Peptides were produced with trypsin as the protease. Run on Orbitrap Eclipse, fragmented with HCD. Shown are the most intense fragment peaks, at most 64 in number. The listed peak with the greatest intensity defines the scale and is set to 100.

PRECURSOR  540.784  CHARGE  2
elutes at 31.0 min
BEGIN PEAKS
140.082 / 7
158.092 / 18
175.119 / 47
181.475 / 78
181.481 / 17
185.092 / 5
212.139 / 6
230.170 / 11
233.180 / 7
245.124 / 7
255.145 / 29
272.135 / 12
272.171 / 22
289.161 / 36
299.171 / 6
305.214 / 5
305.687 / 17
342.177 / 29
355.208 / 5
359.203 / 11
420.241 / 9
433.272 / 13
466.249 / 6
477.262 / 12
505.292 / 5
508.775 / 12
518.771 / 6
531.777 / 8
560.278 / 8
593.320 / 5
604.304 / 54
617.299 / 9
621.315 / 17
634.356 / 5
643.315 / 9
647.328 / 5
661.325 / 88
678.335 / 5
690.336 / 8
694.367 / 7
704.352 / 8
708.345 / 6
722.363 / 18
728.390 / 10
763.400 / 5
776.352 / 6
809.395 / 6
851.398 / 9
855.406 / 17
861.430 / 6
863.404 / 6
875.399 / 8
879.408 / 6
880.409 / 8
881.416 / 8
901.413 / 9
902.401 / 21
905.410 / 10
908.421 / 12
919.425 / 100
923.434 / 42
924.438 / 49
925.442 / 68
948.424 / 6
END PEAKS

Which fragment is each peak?
y1+	175.119
y3+	359.203
y6+	604.304
y7+	661.325
b1+	420.241
b2+	477.262
b4+	621.315
b5+	722.363
y1-NH3+	158.092
y2-NH3+	245.124
y3-NH3+	342.177
y7-H2O+	643.315
b5-H2O+	704.352
a4+	593.320
a5+	694.367
precursor-H2O++	531.777
intact tag	305.214

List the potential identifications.
(tmtpro)-DGSGTPSR (high)

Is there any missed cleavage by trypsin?
Missed cleavages: none.

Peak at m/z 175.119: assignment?
Peak m/z 175.119 -> y1+: the last residue (R), charge 1+.